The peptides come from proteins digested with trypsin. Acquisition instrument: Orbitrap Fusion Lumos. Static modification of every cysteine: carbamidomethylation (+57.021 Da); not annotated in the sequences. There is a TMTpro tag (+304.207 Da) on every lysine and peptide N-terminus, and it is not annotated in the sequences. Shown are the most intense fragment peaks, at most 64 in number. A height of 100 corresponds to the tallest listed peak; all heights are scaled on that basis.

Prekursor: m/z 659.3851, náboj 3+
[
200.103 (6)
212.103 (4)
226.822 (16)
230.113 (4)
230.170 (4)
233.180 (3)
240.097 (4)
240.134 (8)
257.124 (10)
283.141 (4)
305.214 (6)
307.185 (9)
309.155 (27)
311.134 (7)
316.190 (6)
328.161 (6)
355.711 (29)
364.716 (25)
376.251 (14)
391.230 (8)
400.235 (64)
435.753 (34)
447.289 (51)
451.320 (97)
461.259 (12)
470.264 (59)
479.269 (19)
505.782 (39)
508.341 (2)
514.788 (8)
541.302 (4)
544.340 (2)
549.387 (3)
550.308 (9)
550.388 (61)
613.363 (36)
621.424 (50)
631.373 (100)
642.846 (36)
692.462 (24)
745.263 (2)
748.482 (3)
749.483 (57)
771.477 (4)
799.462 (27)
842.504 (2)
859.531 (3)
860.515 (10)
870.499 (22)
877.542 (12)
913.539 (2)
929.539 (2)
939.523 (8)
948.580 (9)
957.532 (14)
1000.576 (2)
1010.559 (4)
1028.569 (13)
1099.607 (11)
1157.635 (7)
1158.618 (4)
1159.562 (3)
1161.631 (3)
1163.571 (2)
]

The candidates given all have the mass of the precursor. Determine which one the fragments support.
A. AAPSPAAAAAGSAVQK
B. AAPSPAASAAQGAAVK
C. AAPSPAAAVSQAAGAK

Option B.

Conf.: 0.99
Peak labels: [(200.103, "int. AQ"), (212.103, "int. AAS-H2O"), (230.113, "int. AAS"), (240.134, "int. PAA"), (257.124, "int. AQG"), (305.214, "cleaved tag"), (328.161, "int. AAQG"), (376.251, "b(1)"), (447.289, "b(2)"), (451.320, "y(1)"), (544.340, "b(3)"), (550.388, "y(2)"), (613.363, "b(4)-H2O"), (621.424, "y(3)"), (631.373, "b(4)"), (692.462, "y(4)"), (749.483, "y(5)"), (799.462, "b(6)"), (842.504, "a(7)"), (860.515, "y(6)-NH3"), (870.499, "b(7)"), (877.542, "y(6)"), (929.539, "a(8)"), (939.523, "b(8)-H2O"), (948.580, "y(7)"), (957.532, "b(8)"), (1000.576, "a(9)"), (1010.559, "b(9)-H2O"), (1028.569, "b(9)"), (1099.607, "b(10)")]